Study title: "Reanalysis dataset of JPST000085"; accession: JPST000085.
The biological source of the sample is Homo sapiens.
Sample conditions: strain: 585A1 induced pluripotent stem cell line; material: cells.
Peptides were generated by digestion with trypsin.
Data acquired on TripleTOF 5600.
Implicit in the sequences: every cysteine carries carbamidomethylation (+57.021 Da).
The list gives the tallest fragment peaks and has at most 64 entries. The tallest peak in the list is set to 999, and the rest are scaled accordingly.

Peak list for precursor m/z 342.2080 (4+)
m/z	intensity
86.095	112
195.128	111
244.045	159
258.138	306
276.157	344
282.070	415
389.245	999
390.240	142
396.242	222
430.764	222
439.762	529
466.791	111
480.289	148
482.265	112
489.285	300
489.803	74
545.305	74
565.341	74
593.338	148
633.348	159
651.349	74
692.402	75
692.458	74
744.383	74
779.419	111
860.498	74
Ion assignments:
y3: 389.245
b8 2+: 439.762
y2: 276.157
b9 2+: 489.285
b7 2+: 396.242
b9-H2O 2+: 480.289
b5: 593.338
immonium L/I: 86.095
b6: 692.402
a5: 565.341
b8-H2O: 860.498
ID: VKVEHVVSVLEK (very strong)
Mods: none; Calculated monoisotopic mass: 1364.8028 Da; Mass error: +0.1 ppm; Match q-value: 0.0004; Protein match: UDP-glucose:glycoprotein glucosyltransferase 1 (UGGT1, Q9NYU2); Species: Homo sapiens; Observed mass: 1364.803 Da